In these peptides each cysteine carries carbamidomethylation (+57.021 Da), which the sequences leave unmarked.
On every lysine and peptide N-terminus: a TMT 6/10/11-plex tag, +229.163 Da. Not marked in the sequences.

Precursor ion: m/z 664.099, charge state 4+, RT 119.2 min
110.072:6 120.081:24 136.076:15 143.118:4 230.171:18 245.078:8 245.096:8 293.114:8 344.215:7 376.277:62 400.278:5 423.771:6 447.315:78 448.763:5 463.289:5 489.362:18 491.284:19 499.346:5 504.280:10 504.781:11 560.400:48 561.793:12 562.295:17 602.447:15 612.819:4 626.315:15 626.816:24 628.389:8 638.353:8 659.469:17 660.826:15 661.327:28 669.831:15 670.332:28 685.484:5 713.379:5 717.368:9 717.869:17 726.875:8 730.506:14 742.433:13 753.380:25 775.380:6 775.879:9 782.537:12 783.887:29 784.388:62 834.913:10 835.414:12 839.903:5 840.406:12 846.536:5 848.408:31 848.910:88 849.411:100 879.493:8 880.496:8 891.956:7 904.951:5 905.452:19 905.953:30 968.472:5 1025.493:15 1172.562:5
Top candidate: NFFDSQGFYEIETPM(+15.99)LIK, high
Molecular formula: C118[13C]8H187N23[15N]2O35S | Monoisotopic mass: 2652.3551 Da | Matched intensity: 24% | Bonds covered: 12 of 17 | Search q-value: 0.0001 | Protein's organism: Desulfitobacterium hafniense | Residues whose order the peaks leave open: Y9-T13, P14-M15
Labelled peaks:
110.072 6 ?
120.081 24 imm. F
136.076 15 imm. Y
143.118 4 ?
230.171 18 cleaved tag
245.078 8 ?
245.096 8 ?
293.114 8 ?
344.215 7 b1
376.277 62 y1
400.278 5 ?
423.771 6 y5 2+
447.315 78 ?
448.763 5 ?
463.289 5 a2
489.362 18 y2
491.284 19 b2
499.346 5 ?
504.280 10 ?
504.781 11 ?
560.400 48 ?
561.793 12 ?
562.295 17 ?
602.447 15 y3
612.819 4 ?
626.315 15 ?
626.816 24 ?
628.389 8 ?
638.353 8 b3
659.469 17 ?
660.826 15 ?
661.327 28 ?
669.831 15 ?
670.332 28 ?
685.484 5 y4-CH4SO
713.379 5 ?
717.368 9 ?
717.869 17 ?
726.875 8 ?
730.506 14 ?
742.433 13 ?
753.380 25 b4
775.380 6 ?
775.879 9 ?
782.537 12 y5-CH4SO
783.887 29 ?
784.388 62 ?
834.913 10 ?
835.414 12 ?
839.903 5 ?
840.406 12 b5
846.536 5 y5
848.408 31 ?
848.910 88 ?
849.411 100 ?
879.493 8 ?
880.496 8 ?
891.956 7 ?
904.951 5 ?
905.452 19 ?
905.953 30 ?
968.472 5 b6
1025.493 15 b7
1172.562 5 b8
Probable co-eluting peptide: AVVENHQDESIDELIAVLAK [z=4] - 400.278 -> b2 | 447.315 -> y2 | 499.346 -> b3 | 560.400 -> y3 | 628.389 -> b4 | 659.469 -> y4 | 730.506 -> y5 | 742.433 -> b5 | 879.493 -> b6

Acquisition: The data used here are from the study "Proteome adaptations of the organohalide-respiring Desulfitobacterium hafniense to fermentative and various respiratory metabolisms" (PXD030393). The analysed material came from Desulfitobacterium hafniense DCB-2. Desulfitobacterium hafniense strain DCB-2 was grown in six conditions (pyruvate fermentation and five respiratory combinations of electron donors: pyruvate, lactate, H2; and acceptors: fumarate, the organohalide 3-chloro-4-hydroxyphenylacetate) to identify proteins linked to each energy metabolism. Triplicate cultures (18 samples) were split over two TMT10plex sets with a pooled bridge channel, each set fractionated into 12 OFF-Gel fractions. The digestion used trypsin. The instrument in this experiment was Orbitrap Fusion Lumos; ions were fragmented by HCD.